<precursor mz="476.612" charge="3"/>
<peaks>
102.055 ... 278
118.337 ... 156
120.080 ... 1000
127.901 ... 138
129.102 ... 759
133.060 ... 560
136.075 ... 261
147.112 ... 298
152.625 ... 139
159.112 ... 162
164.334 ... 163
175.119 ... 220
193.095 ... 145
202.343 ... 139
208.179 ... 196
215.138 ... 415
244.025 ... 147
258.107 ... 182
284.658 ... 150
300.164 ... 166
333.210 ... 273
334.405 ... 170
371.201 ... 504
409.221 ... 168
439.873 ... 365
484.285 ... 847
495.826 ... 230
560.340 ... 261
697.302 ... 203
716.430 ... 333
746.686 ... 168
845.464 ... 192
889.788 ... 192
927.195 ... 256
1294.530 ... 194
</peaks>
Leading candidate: [+57.0215]-NKAIVEGVNLVSK
Assignment confidence: 55%
Lower-ranked matches: NK[+57.0215]AIVEGVNLVSK 20%
These differ only in where the modification sits.
Precursor neutral mass: 1426.814 Da
Ion assignments for the first candidate:
Imm-E 102.055
y(1)-H2O 129.102
y(1) 147.112
y(4)-NH3 2+ 215.138
b(2) 300.164
y(3) 333.210
b(3) 371.201
b(4) 484.285
y(5) 560.340
y(7) 716.430
y(8) 845.464

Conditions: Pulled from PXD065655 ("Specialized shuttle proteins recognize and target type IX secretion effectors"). Source species: Flavobacterium johnsoniae. The sample: strain: CJ1827 (streptomycin-resistant derivative of ATCC 17061); material: cell lysate; medium: Casitone Yeast Extract (CYE); extract: anti-GFP co-immunoprecipitation after DSSO cross-linking. Peptides were produced with trypsin as the protease. The mass spectrometer was Q Exactive Plus. Peaks come from MaxQuant's processed lists, in which most multiply charged fragments are given as 1+.